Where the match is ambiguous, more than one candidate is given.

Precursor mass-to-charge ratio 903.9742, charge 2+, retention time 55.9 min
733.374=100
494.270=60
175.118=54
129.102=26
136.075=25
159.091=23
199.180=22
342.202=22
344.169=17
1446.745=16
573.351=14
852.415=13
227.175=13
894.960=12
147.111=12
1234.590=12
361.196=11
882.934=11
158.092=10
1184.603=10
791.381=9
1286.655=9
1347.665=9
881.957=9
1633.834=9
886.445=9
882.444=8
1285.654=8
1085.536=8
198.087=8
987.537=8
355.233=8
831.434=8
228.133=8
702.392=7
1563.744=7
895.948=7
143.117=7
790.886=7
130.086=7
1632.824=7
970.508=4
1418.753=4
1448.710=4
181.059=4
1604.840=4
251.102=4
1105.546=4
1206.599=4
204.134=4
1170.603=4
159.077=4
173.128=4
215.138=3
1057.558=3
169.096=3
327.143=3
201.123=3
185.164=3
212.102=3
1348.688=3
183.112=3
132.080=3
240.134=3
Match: LLDYTVDREELVWR
Confidence: high, 99%
Modifications: none
Molecular formula: C82H127N21O25
Calculated monoisotopic mass: 1805.9312 Da
Error: +1.5 ppm
Matched intensity: 75%
Protein: Enoyl reductase (ER) domain-containing protein (PHATRDRAFT_18893, B7FTU0)
Location: 304-317
Species: Phaeodactylum tricornutum
Precursor neutral mass: 1805.934 Da
Peak annotations:
ion	m/z
y11^2+	733.37
y7^2+	494.27
y1	175.12
immonium Y	136.08
immonium W	159.09
a2	199.18
b3	342.20
y2-NH3	344.17
b12	1446.75
y4	573.35
b2	227.18
prec-H2O^2+	894.96
b10	1234.59
y2	361.20
y1-NH3	158.09
y9-NH3	1184.60
y12^2+ isotope	791.38
y10-NH3 isotope	1286.66
b11	1347.67
b13 isotope	1633.83
y10-NH3	1285.65
y8-NH3	1085.54
y7	987.54
y6	831.43
y5	702.39
y12-NH3	1563.74
y12^2+	790.89
b13	1632.82
y7-NH3	970.51
a12	1418.75
y11-NH3	1448.71
b9	1105.55
a10	1206.60
int TV-CO	173.13
int TV	201.12
int TV-H2O	183.11

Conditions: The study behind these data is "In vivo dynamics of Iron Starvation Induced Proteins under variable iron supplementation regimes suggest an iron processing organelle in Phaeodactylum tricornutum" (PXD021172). Sample species: Phaeodactylum tricornutum. Conditions of this sample: material: cells. Enzyme used for proteolysis: trypsin. The instrument in this experiment was Q Exactive Plus.